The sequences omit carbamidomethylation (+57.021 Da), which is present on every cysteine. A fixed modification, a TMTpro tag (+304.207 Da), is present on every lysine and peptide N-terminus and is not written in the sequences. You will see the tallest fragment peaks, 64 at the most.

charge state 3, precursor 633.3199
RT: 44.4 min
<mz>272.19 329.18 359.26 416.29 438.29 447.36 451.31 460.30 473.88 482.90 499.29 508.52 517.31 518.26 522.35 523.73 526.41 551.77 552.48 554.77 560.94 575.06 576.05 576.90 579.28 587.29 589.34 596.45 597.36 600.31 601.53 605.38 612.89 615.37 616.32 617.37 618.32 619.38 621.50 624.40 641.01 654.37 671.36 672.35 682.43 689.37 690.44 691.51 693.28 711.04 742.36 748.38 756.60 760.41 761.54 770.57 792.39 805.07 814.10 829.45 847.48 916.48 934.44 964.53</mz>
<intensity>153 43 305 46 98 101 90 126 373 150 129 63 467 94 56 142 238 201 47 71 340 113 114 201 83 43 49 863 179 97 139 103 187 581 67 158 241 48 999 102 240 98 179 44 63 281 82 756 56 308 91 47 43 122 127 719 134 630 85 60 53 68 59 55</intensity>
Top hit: GSDEVTASSAATGTSPR [very strong]
Mods: only the fixed ones; Elemental formula: C70[13C]7H129N21[15N]2O32; Monoisotopic mass: 1896.9350 Da; Explained intensity: 61%; Bonds covered: 11 of 16; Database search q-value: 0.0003; Protein match: Calpastatin (Cast, P27321); Position in protein: 43-59; Protein's organism: Rattus norvegicus; Neutral mass: 1896.938 Da; Order not fixed by the main ion series: G1-E4, T6-A7, P16-R17
Ions assigned:
- 272.19: y2
- 359.26: y3
- 460.30: y4
- 499.29: y5-H2O
- 517.31: y5
- 518.26: y5 13C
- 526.41: b8++
- 560.94: b9-H2O++
- 596.45: b10-H2O++
- 600.31: y6-H2O
- 605.38: b10++
- 618.32: y6
- 619.38: y6 13C
- 641.01: b11++
- 671.36: y7-H2O
- 682.43: b12-H2O++
- 689.37: y7
- 690.44: y7 13C
- 691.51: b12++
- 693.28: b4
- 711.04: b13-H2O++
- 742.36: y8-H2O
- 760.41: y8
- 761.54: b14-H2O++
- 770.57: b14++
- 792.39: b5
- 805.07: b15-H2O++
- 814.10: b15++
- 829.45: y9-H2O
- 847.48: y9
- 916.48: y10-H2O
- 934.44: y10
- 964.53: b7

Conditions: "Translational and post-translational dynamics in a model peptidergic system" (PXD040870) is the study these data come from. Organism of origin: Rattus norvegicus. Tissue lysed, trypsin digested, TMTpro 16-plex labelled and pooled; high pH reversed-phase fractionation (20 fractions) or TiO2/FeNTA phosphopeptide enrichment; nano-LC Orbitrap Fusion Lumos, SPS-MS3. The sample: strain: Sprague Dawley; material: supraoptic nucleus (neuronal cell bodies); group: treatments mixed within TMT plex: control and 48 h water deprivation; fraction: 13. Proteins were subjected to digestion with trypsin. These are CID spectra acquired on Orbitrap Fusion Lumos. Fragment tolerance: 0.5 m/z.